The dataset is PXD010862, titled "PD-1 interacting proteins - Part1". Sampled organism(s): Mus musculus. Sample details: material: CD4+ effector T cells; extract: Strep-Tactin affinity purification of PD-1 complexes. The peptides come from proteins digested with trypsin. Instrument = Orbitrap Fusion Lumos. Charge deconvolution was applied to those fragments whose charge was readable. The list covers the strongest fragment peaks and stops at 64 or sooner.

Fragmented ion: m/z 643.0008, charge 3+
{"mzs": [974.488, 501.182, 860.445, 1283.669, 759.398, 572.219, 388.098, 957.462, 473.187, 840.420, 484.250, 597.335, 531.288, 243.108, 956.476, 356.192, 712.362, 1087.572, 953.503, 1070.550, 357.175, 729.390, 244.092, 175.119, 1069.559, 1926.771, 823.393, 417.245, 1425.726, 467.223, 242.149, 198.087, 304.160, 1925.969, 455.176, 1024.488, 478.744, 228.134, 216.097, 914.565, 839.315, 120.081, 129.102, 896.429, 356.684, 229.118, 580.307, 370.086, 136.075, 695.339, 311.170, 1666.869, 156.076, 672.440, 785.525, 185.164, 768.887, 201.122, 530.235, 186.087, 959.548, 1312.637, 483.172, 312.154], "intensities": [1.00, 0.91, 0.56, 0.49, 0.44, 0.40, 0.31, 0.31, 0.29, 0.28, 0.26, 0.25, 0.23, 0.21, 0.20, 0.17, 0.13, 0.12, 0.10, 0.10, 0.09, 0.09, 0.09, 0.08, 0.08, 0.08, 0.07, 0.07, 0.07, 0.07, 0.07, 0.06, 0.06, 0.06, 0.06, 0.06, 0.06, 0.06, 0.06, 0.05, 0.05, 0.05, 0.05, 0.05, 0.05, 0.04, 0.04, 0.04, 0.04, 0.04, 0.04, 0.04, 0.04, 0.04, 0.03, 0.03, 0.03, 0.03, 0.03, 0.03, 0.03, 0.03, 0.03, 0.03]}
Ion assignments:
175.12 y1
304.16 y2
417.25 y3
531.29 y4
759.40 y6
860.45 y7
974.49 y8
1087.57 y9
243.11 b2
356.19 b3
484.25 b4
597.34 b5
712.36 b6
840.42 b7
953.50 b8
956.48 y8-H2O
957.46 y8-NH3
478.74 y8-H2O++
1069.56 y9-H2O
1070.55 y9-NH3
1312.64 y11-H2O
1425.73 y12-H2O
1666.87 y14-H2O
467.22 b4-NH3
580.31 b5-NH3
695.34 b6-NH3
823.39 b7-NH3
198.09 internal NT-H2O
201.12 internal ID-CO
216.10 internal NT
228.13 internal NL
229.12 internal ID
242.15 internal LQ
244.09 internal DQ
357.18 internal QID
Best match: [Carbamidomethyl]-ANLQIDQINTDLNLER 65%; or something else 35%
Neutral mass: 1925.981 Da